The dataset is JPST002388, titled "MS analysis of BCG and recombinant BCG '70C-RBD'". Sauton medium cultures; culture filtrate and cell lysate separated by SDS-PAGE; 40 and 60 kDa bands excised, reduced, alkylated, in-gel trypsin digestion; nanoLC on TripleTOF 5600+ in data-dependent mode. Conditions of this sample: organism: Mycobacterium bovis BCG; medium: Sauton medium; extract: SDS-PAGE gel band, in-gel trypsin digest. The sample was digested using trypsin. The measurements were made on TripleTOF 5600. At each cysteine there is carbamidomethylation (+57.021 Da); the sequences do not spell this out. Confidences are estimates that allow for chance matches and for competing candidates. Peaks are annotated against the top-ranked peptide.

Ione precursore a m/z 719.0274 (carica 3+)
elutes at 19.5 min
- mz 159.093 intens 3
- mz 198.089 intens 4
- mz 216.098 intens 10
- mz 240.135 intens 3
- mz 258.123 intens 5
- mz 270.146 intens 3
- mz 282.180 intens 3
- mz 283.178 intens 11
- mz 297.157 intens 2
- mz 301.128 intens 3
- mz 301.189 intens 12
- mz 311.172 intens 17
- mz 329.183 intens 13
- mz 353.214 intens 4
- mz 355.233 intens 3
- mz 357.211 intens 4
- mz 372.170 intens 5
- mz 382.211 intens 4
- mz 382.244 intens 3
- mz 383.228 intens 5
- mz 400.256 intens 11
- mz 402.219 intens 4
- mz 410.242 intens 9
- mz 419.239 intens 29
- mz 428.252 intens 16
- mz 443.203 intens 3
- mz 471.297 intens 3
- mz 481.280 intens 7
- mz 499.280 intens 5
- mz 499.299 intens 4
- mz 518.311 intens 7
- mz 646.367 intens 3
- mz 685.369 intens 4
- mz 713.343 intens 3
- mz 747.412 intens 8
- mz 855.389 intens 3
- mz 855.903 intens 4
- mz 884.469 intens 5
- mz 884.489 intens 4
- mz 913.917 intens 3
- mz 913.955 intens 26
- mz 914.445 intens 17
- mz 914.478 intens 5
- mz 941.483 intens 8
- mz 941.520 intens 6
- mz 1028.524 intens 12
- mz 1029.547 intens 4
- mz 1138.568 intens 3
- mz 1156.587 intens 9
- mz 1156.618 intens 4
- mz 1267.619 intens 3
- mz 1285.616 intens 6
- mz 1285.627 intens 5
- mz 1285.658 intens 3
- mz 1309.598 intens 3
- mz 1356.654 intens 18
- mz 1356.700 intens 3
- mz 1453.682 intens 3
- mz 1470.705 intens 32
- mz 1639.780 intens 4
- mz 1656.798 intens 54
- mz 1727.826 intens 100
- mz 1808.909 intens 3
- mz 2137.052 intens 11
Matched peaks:
y_3 419.239
y_4 518.311
y_5 646.367
y_6 747.412
y_7 884.469
y_8 941.483
y_9 1028.524
y_10 1156.587
y_11 1285.627
y_12 1356.654
y_13 1470.705
y_14 1656.798
y_15 1727.826
y_16^2+ 913.955
b_3 216.098
b_4 329.183
b_5 428.252
b_6 499.280
b_7 685.369
y_3-17 402.219
y_10-18 1138.568
y_11-18 1267.619
y_13-17 1453.682
y_14-17 1639.780
y_15-17^2+ 855.903
y_16-18 1808.909
b_3-18 198.089
b_4-18 311.172
b_5-18 410.242
b_6-18 481.280
a_4 301.189
a_5 400.256
precursor-17^3+ 713.343
int(AW) 258.123
int(WN) 301.128
int(GSLV) 357.211
int(AWN) 372.170
int(AWNA) 443.203
W immonium 159.093
Best hit: AGSLVAWNAEQSGHTQVPFR
Certainty: confident
Modifications: none
Chemical formula: C95H143N29O29
Calculated monoisotopic mass: 2154.0606 Da
Precursor error: -0.1 ppm
Matched intensity: 80%
Neutral mass: 2154.060 Da